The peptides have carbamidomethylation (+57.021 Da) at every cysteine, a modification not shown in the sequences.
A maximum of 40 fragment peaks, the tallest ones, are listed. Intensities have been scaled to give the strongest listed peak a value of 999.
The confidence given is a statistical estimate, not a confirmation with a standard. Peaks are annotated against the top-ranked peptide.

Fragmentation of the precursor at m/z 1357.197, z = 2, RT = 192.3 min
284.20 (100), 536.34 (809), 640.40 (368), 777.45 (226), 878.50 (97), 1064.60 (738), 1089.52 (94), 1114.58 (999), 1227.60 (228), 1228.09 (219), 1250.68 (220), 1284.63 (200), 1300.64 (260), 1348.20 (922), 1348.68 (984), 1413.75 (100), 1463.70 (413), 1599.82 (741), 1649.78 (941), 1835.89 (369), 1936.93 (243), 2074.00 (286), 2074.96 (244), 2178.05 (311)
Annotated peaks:
536.34 y4
1114.58 y10
1300.64 y12
1463.70 y13
1649.78 y14
1835.89 y16
1936.93 y17
2074.00 y18
284.20 b3
640.40 b6
777.45 b7
878.50 b8
1064.60 b10
1250.68 b11
1413.75 b12
1599.82 b14
2178.05 b20
1089.52 b20 2+
1227.60 b22 2+
1348.20 precursor-H2O 2+
1348.68 precursor-NH3 2+
Peptide matches:
1. LGIVKEHTSVWYADGATYADYLLK, probable
Elemental formula: C127H189N29O37 | Intensity explained: 93% | Bond coverage: 10 of 23 | Precursor neutral mass: 2712.379 Da | Order not shown by the fragments: L1-I3, V4-E6, S9-V10, A13-D14, G15-D20, Y21-L22, L23-K24

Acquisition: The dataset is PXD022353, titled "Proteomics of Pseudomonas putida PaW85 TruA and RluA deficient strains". Material from Pseudomonas putida KT2440 was analysed. Recorded for this sample: strain: PaW85 (KT2440 isogenic); material: whole cells; genotype: rluA deletion; medium: M9 glucose + casamino acids; time: mid-log phase. The sample was digested using trypsin. Measured on LTQ Orbitrap XL.